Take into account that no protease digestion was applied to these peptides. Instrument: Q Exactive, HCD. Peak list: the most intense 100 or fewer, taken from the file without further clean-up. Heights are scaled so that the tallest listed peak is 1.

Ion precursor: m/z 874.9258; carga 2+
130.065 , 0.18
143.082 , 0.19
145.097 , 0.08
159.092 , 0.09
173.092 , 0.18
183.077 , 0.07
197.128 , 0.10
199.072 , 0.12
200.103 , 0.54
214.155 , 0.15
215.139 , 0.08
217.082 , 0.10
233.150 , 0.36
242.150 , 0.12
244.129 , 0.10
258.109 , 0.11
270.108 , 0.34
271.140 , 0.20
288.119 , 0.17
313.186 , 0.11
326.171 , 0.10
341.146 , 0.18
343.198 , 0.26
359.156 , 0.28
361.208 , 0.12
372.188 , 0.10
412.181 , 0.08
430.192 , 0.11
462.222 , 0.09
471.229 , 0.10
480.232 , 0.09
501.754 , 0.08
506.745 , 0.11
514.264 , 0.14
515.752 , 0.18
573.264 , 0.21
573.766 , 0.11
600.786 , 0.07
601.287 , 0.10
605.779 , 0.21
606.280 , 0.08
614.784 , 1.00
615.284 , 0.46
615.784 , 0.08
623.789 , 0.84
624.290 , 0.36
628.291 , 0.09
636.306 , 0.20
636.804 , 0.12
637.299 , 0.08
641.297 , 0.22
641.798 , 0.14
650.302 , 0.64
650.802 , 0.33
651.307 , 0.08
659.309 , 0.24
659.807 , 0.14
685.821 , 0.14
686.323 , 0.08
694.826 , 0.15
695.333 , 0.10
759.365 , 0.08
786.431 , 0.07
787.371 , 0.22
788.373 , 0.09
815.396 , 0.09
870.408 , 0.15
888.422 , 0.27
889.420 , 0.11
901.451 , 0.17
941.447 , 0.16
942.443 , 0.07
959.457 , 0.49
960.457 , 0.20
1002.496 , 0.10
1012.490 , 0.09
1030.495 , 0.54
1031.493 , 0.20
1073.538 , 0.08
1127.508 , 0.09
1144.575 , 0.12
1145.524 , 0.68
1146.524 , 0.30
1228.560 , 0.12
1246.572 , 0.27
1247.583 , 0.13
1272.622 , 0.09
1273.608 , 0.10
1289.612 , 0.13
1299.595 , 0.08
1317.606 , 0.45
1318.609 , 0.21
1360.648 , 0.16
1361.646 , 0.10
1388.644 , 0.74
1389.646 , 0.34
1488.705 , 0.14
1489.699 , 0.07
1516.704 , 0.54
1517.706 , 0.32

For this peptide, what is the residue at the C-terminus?
T = threonine.

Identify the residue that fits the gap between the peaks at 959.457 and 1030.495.
Measured gap 71.038 versus residue mass 71.037: a match to alanine (A).

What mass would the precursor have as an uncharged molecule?
Subtract 1.00728 from the m/z and multiply the result by 2: 1747.837 Da.

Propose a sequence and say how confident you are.
1) EDLRSWTAADTAAQIT, secure, 99%

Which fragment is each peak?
{"233.150": "y2+", "361.208": "y3+", "514.264": "b4+", "787.371": "b6+", "888.422": "b7+", "959.457": "b8+", "480.232": "b8++", "1030.495": "b9+", "515.752": "b9++", "1145.524": "b10+", "573.264": "b10++", "1246.572": "b11+", "623.789": "b11++", "1317.606": "b12+", "659.309": "b12++", "1388.644": "b13+", "694.826": "b13++", "1516.704": "b14+", "815.396": "b15++", "215.139": "y2-H2O+", "343.198": "y3-H2O+", "870.408": "b7-H2O+", "941.447": "b8-H2O+", "471.229": "b8-H2O++", "1012.490": "b9-H2O+", "506.745": "b9-H2O++", "1127.508": "b10-H2O+", "1228.560": "b11-H2O+", "614.784": "b11-H2O++", "1299.595": "b12-H2O+", "650.302": "b12-H2O++", "685.821": "b13-H2O++", "217.082": "a2+", "1002.496": "a9+", "1289.612": "a12+", "1360.648": "a13+", "1488.705": "a14+", "143.082": "internal AA", "145.097": "internal TA-CO", "173.092": "internal TA", "200.103": "internal AQ", "214.155": "internal QI-CO", "242.150": "internal QI", "244.129": "internal TAA", "258.109": "internal AAD", "270.108": "internal ADT-H2O", "271.140": "internal AAQ", "288.119": "internal ADT", "313.186": "internal AQI", "359.156": "internal TAAD", "372.188": "internal TAAQ", "159.092": "imm W", "573.766": "b10++ M+1", "615.284": "b11-H2O++ M+1", "615.784": "b11-H2O++ M+2", "624.290": "b11++ M+1", "650.802": "b12-H2O++ M+1", "651.307": "b12-H2O++ M+2", "659.807": "b12++ M+1", "686.323": "b13-H2O++ M+1", "695.333": "b13++ M+1", "788.373": "b6+ M+1", "889.420": "b7+ M+1", "942.443": "b8-H2O+ M+1", "960.457": "b8+ M+1", "1031.493": "b9+ M+1", "1146.524": "b10+ M+1", "1247.583": "b11+ M+1", "1318.609": "b12+ M+1", "1361.646": "a13+ M+1", "1389.646": "b13+ M+1", "1489.699": "a14+ M+1", "1517.706": "b14+ M+1"}

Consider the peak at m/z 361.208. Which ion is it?
m/z 361.208 is y3+: the last 3 residues (QIT), charge 1+.

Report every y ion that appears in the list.
y2 and y3.

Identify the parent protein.
HLA class I histocompatibility antigen, B alpha chain (HLA-B, P01889), residues 152 to 167; the same sequence is also encoded elsewhere (other genes: 1).